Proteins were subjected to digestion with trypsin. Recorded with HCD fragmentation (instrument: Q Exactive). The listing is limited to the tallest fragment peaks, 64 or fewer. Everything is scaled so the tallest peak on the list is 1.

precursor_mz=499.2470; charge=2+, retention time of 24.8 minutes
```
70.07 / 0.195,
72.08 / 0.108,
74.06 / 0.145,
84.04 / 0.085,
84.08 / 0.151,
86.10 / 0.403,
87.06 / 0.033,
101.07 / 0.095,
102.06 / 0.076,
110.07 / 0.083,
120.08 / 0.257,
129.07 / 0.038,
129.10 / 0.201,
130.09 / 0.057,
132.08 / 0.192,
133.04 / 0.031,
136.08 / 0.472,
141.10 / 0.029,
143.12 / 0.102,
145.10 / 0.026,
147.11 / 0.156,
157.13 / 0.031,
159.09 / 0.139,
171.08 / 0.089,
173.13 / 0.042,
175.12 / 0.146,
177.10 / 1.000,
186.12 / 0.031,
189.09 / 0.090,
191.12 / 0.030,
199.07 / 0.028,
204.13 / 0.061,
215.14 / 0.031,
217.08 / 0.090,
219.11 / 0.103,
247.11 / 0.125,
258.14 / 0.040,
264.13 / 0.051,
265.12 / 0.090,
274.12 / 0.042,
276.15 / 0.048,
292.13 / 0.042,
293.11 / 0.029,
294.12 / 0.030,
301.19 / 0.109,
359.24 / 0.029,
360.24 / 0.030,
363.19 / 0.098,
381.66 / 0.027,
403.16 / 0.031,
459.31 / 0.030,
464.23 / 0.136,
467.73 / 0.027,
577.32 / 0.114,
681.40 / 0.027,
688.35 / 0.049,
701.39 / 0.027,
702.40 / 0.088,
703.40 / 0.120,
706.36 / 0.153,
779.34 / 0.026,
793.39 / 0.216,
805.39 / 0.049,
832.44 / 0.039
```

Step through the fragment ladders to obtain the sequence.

With m/z 499.2470 and charge 2+, the precursor has a neutral mass of 996.479 Da.

y series, reading in from the C-terminus, initial value water plus a proton (19.018):
y1 147.11: +128.09 = K
y2 276.15: +129.04 = E
y3 363.19: +87.04 = S
y4 464.23: +101.04 = T
y5 577.32: +113.09 = L/I
y6 706.36: +129.04 = E
y7 793.39: +87.03 = S
Mass difference, last y ion to MH+: 204.10 = F with the terminal +57.02

The matched sequence, [Carbamidomethyl]-FSELTSEK, has a theoretical mass of 996.476 Da. The steps do not tell L from I, so the letters chosen there are not shown by the ladders.

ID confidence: fairly confident
Marked peaks: 177.10 [a1]; 86.10 [immonium L/I]; 120.08 [immonium F]; 793.39 [y7]; 129.10 [y1-18]; 147.11 [y1]; 706.36 [y6]; 84.08 [immonium K-17]; 74.06 [immonium T]; 464.23 [y4]; 577.32 [y5]; 363.19 [y3]; 217.08 [int SE]; 189.09 [int TS]; 171.08 [int TS-18]; 84.04 [immonium E-18]; 102.06 [immonium E]; 130.09 [y1-17]; 264.13 [a2]; 688.35 [y6-18]; 276.15 [y2]; 292.13 [b2]; 274.12 [b2-18]; 258.14 [y2-18]; 215.14 [int LT]; 403.16 [b3-18]; 199.07 [int SE-18]